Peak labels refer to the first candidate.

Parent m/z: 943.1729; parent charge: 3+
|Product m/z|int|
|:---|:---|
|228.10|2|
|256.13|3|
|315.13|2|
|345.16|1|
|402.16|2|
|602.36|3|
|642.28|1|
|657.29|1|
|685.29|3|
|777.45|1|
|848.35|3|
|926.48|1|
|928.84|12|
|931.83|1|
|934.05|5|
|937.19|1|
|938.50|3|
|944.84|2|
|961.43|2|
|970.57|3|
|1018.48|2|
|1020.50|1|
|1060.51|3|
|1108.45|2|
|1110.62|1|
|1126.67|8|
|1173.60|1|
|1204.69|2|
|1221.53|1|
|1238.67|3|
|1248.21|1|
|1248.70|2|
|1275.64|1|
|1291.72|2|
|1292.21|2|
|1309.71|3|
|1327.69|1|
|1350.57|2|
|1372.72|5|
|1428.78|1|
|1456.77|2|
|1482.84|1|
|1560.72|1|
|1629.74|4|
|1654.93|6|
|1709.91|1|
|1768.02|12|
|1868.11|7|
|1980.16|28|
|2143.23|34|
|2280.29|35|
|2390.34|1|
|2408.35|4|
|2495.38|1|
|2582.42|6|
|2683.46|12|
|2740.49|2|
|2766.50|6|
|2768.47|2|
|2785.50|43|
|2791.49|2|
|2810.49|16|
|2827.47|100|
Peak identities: 228.10 b2-H2O | 315.13 b3-H2O | 402.16 b4-H2O | 685.29 b6 | 777.45 y15++ | 848.35 b7 | 934.05 y18++ | 961.43 b8 | 970.57 y9 | 1060.51 b9 | 1126.67 y10 | 1173.60 b10 | 1204.69 y22++ | 1248.21 y23++ | 1248.70 y23++ isotope | 1291.72 y24++ | 1327.69 b12-H2O | 1482.84 y14 | 1654.93 y16 | 1768.02 y17 | 1980.16 y19 | 2143.23 y20 | 2280.29 y21 | 2390.34 y22-H2O | 2408.35 y22 | 2495.38 y23 | 2582.42 y24 | 2683.46 y25
Peptide matches:
1. [Carbamyl]-TTSSQHYLVITALGADRPGIVNTITR 0.85
2. none of these 0.15
PTMs: carbamylation on the N-terminus
Chemical formula: C122H203N37O40
Explained intensity: 43%
Cleavages seen: 14 of 25
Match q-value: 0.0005
Neutral mass: 2826.497 Da

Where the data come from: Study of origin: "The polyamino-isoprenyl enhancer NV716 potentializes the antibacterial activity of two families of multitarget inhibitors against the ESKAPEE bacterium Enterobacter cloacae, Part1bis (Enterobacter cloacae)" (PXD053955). Taxon: Enterobacter cloacae. Conditions of this sample: strain: ATCC 23355; material: cell lysate; extract: streptavidin enrichment of click-labelled proteins. Digestion was done with trypsin. The experiment used Q Exactive Plus as its mass spectrometer. Processing: isotope clusters collapsed and converted to charge 1; other peaks left as measured.